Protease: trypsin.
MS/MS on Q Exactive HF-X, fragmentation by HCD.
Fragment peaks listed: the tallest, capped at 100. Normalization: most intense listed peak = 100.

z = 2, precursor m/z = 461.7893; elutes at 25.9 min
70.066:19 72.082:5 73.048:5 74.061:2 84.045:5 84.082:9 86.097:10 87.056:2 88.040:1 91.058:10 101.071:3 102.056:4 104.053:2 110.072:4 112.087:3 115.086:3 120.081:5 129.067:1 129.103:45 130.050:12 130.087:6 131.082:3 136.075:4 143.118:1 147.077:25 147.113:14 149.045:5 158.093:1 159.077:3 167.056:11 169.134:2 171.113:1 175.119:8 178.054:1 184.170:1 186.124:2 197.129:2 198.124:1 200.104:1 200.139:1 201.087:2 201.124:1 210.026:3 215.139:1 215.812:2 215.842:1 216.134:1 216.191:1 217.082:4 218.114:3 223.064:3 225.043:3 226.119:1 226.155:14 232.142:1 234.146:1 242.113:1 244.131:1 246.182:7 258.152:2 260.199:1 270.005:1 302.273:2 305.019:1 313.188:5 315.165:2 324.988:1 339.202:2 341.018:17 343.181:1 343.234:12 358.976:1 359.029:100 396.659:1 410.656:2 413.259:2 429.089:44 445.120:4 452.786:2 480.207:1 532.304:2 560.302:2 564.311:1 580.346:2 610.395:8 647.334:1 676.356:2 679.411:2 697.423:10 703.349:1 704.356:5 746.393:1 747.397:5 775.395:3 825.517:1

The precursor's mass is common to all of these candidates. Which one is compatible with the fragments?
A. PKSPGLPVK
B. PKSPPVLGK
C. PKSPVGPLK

A, that is, PKSPGLPVK.

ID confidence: confident
Labelled peaks: 147.113 -> y1+, 246.182 -> y2+, 343.234 -> y3+, 610.395 -> y6+, 697.423 -> y7+, 825.517 -> y8+, 226.155 -> b2+, 313.188 -> b3+, 580.346 -> b6+, 339.202 -> b7++, 129.103 -> y1-H2O+, 130.087 -> y1-NH3+, 679.411 -> y7-H2O+, 452.786 -> precursor-H2O++, 242.113 -> internal SPG, 70.066 -> immonium P, 72.082 -> immonium V, 84.082 -> immonium K-NH3, 86.097 -> immonium L/I